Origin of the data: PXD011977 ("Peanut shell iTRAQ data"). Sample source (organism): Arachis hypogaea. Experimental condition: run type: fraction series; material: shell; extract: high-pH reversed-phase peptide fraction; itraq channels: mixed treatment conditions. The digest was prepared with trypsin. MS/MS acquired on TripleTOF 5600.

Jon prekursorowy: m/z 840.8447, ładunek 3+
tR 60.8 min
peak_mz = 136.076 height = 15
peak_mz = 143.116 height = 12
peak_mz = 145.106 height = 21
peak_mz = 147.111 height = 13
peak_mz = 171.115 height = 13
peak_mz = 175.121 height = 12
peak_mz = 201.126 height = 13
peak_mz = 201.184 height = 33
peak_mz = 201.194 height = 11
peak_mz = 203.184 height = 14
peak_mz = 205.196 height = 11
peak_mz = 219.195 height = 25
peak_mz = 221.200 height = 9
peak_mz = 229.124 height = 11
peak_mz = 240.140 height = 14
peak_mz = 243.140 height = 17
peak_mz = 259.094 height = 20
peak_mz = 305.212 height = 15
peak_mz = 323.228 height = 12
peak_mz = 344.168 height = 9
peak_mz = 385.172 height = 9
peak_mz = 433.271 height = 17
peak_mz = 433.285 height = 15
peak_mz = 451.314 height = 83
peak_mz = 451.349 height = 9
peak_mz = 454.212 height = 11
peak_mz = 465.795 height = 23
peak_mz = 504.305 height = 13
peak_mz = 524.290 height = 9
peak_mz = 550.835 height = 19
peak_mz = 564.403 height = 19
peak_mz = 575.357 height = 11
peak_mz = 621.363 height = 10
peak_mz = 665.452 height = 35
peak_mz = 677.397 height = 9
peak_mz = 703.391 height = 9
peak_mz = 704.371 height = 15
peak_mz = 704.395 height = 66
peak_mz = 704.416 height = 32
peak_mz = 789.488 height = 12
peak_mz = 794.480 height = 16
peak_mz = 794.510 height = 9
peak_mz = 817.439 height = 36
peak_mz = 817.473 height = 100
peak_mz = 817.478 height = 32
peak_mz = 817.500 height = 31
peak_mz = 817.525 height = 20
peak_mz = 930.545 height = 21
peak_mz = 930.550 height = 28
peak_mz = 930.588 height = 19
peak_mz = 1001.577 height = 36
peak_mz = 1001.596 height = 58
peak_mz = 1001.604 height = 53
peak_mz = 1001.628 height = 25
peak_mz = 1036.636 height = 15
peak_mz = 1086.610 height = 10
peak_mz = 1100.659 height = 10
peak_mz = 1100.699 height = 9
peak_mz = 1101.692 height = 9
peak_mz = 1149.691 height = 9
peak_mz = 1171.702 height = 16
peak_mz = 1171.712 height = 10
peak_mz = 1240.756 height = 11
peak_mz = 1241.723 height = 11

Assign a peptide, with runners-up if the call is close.
(itraq8)-QAAEIIAVASILELETLK(itraq8)
ID confidence: very strong, 99%

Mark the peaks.
451.314	y1
564.403	y2
665.452	y3
794.480	y4
1036.636	y6
1149.691	y7
575.357	y7^2
433.271	b1
504.305	b2
704.395	b4
817.473	b5
930.550	b6
1001.596	b7
1100.659	b8
1171.702	b9
1241.723	b10-NH3
305.212	tag ion

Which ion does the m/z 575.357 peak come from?
The m/z 575.357 peak is y7^2, meaning the last 7 residues (LELETLK), charge 2+.

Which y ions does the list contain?
y1, y2, y3, y4, y6 and y7.

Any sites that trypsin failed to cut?
There are none.

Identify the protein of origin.
PWWP domain-containing protein (Ahy_A05g023441, A0A445D3X3), residues 332 to 349 (other genes whose proteins hold it: 1).